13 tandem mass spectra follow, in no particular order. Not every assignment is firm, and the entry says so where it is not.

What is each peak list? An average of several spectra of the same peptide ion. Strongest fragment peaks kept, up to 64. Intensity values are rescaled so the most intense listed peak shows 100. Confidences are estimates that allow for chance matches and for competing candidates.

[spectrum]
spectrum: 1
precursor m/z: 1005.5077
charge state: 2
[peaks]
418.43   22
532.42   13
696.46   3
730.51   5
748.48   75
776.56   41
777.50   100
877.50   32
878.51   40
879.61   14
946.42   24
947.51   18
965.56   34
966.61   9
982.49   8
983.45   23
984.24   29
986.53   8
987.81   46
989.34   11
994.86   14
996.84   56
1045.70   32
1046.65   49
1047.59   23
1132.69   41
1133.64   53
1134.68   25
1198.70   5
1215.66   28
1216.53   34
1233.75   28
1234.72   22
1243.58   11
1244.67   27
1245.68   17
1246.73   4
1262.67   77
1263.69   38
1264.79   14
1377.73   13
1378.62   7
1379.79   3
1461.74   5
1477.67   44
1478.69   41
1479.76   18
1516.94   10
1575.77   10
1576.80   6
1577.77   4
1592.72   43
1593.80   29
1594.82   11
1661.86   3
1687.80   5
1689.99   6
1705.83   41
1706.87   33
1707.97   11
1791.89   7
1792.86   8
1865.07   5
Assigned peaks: 777.50 -> y7, 878.51 -> y8, 1046.65 -> y10, 1133.64 -> y11, 1262.67 -> y12, 1377.73 -> y13, 1478.69 -> y14, 1592.72 -> y15, 418.43 -> b1, 532.42 -> b2, 748.48 -> b4, 877.50 -> b5, 1132.69 -> b8, 1233.75 -> b9, 1516.94 -> b12, 1244.67 -> y12-H2O, 1461.74 -> y14-NH3, 1575.77 -> y15-NH3, 730.51 -> b4-H2O, 946.42 -> b6-H2O, 1215.66 -> b9-H2O, 1661.86 -> b13-H2O, 996.84 -> p-H2O 2+, 879.61 -> y8 M+1, 1047.59 -> y10 M+1, 1134.68 -> y11 M+1, 1234.72 -> b9 M+1, 1263.69 -> y12 M+1, 1378.62 -> y13 M+1, 1479.76 -> y14 M+1, 1576.80 -> y15-NH3 M+1, 1593.80 -> y15 M+1
Sequence: (+304.21)-LNTDESPATPGQ(+0.98)YGVR
Conf.: 99%
Protein match: Thioredoxin M1, chloroplastic (At1g03680, O48737); Species: Arabidopsis thaliana; Order taken from the database: P7-A8, P10-Q12, Y13-R16

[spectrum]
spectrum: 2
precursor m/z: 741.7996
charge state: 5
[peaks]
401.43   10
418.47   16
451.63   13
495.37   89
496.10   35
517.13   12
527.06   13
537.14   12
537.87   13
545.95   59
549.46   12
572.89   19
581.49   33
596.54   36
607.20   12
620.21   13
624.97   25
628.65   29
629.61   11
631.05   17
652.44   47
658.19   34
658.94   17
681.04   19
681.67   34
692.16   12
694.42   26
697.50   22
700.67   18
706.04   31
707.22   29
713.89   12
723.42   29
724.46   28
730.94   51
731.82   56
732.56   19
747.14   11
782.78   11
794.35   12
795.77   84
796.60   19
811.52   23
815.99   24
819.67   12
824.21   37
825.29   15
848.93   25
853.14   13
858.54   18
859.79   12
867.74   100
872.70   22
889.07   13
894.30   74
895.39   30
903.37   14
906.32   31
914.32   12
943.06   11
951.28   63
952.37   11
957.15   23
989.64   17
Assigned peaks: 989.64 -> y7, 495.37 -> y7 2+, 545.95 -> y8 2+, 581.49 -> y9 2+, 951.28 -> y16 2+, 867.74 -> b16 2+, 730.94 -> y12 2+ or b13 2+
Sequence: (+304.21)-ISGVSAEGSGVIVEGSAPITEEAVATPPAADSK(+304.21)
Conf.: 90%
Protein match: Elongation factor 1-delta 1 (At1g30230, P48006); Species: Arabidopsis thaliana; Order taken from the database: I1-S16, P18-V24, P27-K33

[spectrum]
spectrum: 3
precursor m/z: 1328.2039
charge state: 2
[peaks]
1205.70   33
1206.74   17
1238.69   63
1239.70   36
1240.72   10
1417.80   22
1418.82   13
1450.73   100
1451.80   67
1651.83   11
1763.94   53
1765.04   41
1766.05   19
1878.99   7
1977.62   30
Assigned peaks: 1238.69 -> y11, 1450.73 -> y13, 1763.94 -> y16, 1878.99 -> y17, 1205.70 -> b8, 1417.80 -> b10, 1206.74 -> b8 M+1, 1239.70 -> y11 M+1, 1418.82 -> b10 M+1, 1451.80 -> y13 M+1, 1765.04 -> y16 M+1
Sequence: (+304.21)-LDFPDLTVPDFVVGC(+57.02)SIISTR
Conf.: 60%

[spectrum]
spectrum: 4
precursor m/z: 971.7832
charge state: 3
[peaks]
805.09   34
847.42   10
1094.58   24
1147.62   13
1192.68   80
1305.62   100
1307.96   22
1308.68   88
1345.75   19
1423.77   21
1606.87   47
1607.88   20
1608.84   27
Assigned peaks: 1308.68 -> y10, 1608.84 -> y12, 805.09 -> y12 2+, 1192.68 -> b8, 1305.62 -> b9
Sequence: (+304.21)-NTNWSDAVLWNPHTQM(+15.99)EAC(+57.02)YR
Conf.: 55%

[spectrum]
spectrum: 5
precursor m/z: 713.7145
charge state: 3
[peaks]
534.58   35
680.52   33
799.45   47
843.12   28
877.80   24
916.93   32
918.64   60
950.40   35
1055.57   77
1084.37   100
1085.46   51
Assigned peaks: 1084.37 -> y8, 1055.57 -> b8, 1085.46 -> y8 M+1
Sequence: (+304.21)-GPVIDAVVWHDGEVWR
Conf.: 60%

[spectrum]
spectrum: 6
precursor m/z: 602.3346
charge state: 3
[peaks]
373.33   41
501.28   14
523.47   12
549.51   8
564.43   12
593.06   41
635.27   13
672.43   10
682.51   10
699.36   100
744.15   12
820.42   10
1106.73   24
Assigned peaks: 373.33 -> y3, 699.36 -> y7, 501.28 -> y10 2+, 1106.73 -> b7, 682.51 -> y7-NH3, 672.43 -> b10-H2O 2+
Sequence: (+304.21)-ILLC(+57.02)QSSPASAPTR
Conf.: 60%

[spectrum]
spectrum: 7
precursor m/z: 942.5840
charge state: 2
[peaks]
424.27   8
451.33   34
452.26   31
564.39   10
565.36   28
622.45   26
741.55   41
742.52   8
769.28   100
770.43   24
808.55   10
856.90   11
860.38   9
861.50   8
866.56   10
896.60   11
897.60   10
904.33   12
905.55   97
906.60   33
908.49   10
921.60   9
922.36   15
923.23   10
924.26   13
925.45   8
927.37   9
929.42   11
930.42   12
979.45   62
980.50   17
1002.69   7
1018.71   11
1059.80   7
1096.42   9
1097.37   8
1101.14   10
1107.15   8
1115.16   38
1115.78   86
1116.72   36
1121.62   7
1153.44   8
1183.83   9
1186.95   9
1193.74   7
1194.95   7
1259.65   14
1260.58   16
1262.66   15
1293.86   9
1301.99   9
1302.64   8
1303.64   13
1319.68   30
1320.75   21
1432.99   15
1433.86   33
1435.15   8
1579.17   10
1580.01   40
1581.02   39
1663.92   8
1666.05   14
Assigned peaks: 451.33 -> y1, 564.39 -> y2, 808.55 -> y4, 905.55 -> y5, 1018.71 -> y6, 1115.78 -> y7, 1262.66 -> y8, 1319.68 -> y9, 1432.99 -> y10, 565.36 -> b2, 622.45 -> b3, 769.28 -> b4, 866.56 -> b5, 979.45 -> b6, 1433.86 -> b10, 1059.80 -> b7-NH3, 424.27 -> a1, 1302.64 -> b9-H2O or y9-NH3, 770.43 -> b4 M+1, 906.60 -> y5 M+1, 980.50 -> b6 M+1, 1116.72 -> y7 M+1
Sequence: (+304.21)-FLGFPLPPFLK(+304.21)
Conf.: 99%
Order taken from the database: P8-F9

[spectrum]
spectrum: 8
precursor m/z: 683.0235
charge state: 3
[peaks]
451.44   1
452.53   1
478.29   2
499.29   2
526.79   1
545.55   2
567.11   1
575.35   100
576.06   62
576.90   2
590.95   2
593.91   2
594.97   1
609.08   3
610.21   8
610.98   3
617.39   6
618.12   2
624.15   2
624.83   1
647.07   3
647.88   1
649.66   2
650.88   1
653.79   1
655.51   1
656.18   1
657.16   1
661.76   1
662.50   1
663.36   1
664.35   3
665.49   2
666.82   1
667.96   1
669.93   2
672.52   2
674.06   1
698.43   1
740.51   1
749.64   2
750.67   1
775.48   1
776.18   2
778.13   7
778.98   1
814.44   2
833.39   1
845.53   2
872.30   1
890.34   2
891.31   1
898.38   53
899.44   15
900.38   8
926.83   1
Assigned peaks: 664.35 -> y3, 575.35 -> y8 2+ or b8 2+, 898.38 -> y5 or b5
Sequence: (+304.21)-DMTMDPPGPHNVK(+304.21)
Conf.: 95%
Protein match: Aconitate hydratase 3, mitochondrial (ACO3, Q9SIB9); Species: Arabidopsis thaliana; Order taken from the database: D1-H10, N11-K13

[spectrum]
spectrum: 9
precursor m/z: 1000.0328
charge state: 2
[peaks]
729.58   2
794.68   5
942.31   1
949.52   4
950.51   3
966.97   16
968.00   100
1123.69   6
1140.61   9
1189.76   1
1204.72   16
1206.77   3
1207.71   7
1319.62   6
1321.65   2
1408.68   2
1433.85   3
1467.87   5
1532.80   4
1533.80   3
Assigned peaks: 1204.72 -> y12, 1319.62 -> y13, 1207.71 -> b8, 1321.65 -> b10, 1408.68 -> b11, 1189.76 -> b8-H2O
Sequence: (+304.21)-YVLDQQGVGGSM(+15.99)IGVR
Conf.: 90%
Order taken from the database: Y1-L3, Q5-V8, M12-R16

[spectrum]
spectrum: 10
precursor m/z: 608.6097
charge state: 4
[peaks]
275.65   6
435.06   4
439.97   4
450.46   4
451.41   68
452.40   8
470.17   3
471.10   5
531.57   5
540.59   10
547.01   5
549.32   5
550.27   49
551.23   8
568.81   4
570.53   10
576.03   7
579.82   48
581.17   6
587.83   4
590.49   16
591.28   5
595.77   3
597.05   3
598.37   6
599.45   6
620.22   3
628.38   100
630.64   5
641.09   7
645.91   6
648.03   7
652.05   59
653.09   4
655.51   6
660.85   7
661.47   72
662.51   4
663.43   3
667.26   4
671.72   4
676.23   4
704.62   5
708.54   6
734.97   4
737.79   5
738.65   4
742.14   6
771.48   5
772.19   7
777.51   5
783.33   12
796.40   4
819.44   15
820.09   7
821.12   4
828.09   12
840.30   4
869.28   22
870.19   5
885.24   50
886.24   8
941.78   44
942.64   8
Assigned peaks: 451.41 -> y1, 550.27 -> y2, 628.38 -> y8 2+, 742.14 -> y10 2+, 828.09 -> b12 2+, 885.24 -> b13 2+, 941.78 -> b14 2+, 579.82 -> b8-H2O 2+, 819.44 -> b12-NH3 2+ or b12-H2O 2+, 452.40 -> y1 M+1, 551.23 -> y2 M+1
Sequence: (+304.21)-APEYLALNEHVLNIVK(+304.21)
Conf.: 90%
Protein match: Protein DJ-1 homolog D (DJ1D, Q9M8R4); Species: Arabidopsis thaliana; Order taken from the database: A1-A6, L7-N8, E9-L12

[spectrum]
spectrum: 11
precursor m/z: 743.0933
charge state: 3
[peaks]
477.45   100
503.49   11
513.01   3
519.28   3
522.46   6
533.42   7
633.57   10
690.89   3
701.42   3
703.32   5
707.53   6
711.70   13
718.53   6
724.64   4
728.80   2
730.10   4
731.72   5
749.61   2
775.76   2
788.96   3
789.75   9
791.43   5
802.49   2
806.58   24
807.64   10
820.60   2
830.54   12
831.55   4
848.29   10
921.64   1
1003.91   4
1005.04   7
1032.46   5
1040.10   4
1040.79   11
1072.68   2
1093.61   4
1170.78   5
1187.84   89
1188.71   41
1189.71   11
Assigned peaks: 522.46 -> y2, 749.61 -> y4, 806.58 -> y5, 1040.79 -> y7, 791.43 -> y12 2+, 848.29 -> y13 2+, 533.42 -> b2, 830.54 -> b5, 1072.68 -> b7, 1187.84 -> b8, 711.70 -> b10 2+, 789.75 -> b12 2+, 633.57 -> y9-H2O 2+ or y3-NH3, 807.64 -> y5 M+1, 831.55 -> b5 M+1, 1188.71 -> b8 M+1
Sequence: (+304.21)-EVIAINQDPHGVQAK(+304.21)
Conf.: 99%
Protein match: Alpha-galactosidase 1 (AGAL1, Q9FT97); Species: Arabidopsis thaliana; Order taken from the database: E1-V2, A4-I5, N6-Q7, P9-H10, A14-K15

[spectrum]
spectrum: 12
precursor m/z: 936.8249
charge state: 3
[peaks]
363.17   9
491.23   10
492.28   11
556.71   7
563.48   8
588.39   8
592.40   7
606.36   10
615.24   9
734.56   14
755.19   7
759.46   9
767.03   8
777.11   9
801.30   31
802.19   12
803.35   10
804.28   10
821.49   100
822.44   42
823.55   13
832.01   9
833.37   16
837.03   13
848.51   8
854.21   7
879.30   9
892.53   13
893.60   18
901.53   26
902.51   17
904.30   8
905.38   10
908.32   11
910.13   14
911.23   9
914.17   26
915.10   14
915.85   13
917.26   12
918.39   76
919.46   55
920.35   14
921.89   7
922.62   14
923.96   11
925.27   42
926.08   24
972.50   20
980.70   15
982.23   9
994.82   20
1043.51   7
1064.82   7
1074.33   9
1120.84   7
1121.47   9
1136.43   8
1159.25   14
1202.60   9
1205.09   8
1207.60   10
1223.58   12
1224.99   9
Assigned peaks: 363.17 -> y3, 492.28 -> y4, 734.56 -> y6, 821.49 -> y7, 1136.43 -> y10, 1207.60 -> y11, 972.50 -> b6, 801.30 -> b12 2+, 837.03 -> b13 2+, 901.53 -> b14 2+, 994.82 -> b16 2+, 1159.25 -> b19 2+, 1223.58 -> b20 2+, 822.44 -> y7 M+1
Sequence: (+304.21)-QLVDIVGSMLQIAEADSLEESTR
Conf.: 90%
Order taken from the database: Q1-V6, G7-I12, A15-D16, L18-E19, S21-R23

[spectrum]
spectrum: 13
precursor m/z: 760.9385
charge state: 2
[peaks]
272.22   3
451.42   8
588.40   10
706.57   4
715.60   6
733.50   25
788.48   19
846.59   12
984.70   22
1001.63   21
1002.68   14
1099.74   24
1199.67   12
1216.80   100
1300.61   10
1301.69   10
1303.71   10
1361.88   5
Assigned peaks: 588.40 -> y5, 788.48 -> y7, 1001.63 -> y10, 733.50 -> b6, 846.59 -> b7, 272.22 -> y2-NH3, 715.60 -> b6-H2O, 1002.68 -> y10 M+1
Sequence: (+304.21)-AGSAAALSSLVNR
Conf.: 90%
Protein match: Alpha-glucan water dikinase 1, chloroplastic (GWD1, Q9SAC6); Species: Arabidopsis thaliana; Order taken from the database: A1-S3, S9-R13

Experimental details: The sample material stems from Arabidopsis thaliana. These are CID spectra. Fragment m/z values are accurate only to about 0.5.